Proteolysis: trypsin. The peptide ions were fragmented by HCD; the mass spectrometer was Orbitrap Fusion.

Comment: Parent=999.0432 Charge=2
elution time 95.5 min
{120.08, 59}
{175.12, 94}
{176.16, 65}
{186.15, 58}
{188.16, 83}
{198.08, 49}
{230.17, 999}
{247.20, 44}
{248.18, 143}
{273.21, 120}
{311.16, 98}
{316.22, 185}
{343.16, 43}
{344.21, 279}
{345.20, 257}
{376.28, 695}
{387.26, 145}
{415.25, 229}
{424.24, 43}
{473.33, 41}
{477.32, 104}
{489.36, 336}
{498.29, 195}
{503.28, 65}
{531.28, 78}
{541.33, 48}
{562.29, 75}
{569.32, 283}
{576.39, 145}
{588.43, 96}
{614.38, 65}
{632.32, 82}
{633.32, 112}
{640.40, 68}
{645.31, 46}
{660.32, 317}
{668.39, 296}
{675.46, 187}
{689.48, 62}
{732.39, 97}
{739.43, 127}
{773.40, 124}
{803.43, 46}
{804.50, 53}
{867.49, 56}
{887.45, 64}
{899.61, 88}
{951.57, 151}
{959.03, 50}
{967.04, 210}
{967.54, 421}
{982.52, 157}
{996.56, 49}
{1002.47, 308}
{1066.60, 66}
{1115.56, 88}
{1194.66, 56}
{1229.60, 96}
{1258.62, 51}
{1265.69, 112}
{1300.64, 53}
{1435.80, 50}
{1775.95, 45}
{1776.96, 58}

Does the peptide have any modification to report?
Yes. Present: a TMT 6/10/11-plex tag on the N-terminus, oxidation on M3 and a TMT 6/10/11-plex tag on K14.

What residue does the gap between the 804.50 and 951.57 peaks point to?
The residue mass of phenylalanine (F) is 147.07, which matches the gap of 147.07.

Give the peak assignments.
y1 +K(+229.16) at 376.28, y2 +I at 489.36, y3 +V at 588.43, y4 +S at 675.46, y5 +E at 804.50, y6 +F at 951.57, y7 +D at 1066.60, y8 +Q at 1194.66, y9 +A at 1265.69, y11 +AV at 1435.80, b1 +(+229.16)-N at 344.21, b2 +A at 415.25, b3 +M(+15.99) at 562.29, b4 +A at 633.32, b5 +V at 732.39, b6 +A at 803.43, b3-CH4SO at 498.29, b4-CH4SO at 569.32, b5-CH4SO at 668.39, b6-CH4SO at 739.43, b7-CH4SO at 867.49, b8-CH4SO at 982.52, b10-CH4SO at 1258.62, a1 at 316.22, a2 at 387.26, p-CH4SO^2+ at 967.04, imm. F at 120.08, tag ion at 230.17, p-CH4SO^2+ isotope at 967.54

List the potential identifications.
{"(+229.16)-NAM(+15.99)AVAQDFESVIK(+229.16)": 0.99}

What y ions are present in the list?
y1, y2, y3, y4, y5, y6, y7, y8, y9 and y11.

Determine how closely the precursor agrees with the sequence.
Theoretical m/z = 999.0425, thus error = +0.7 ppm.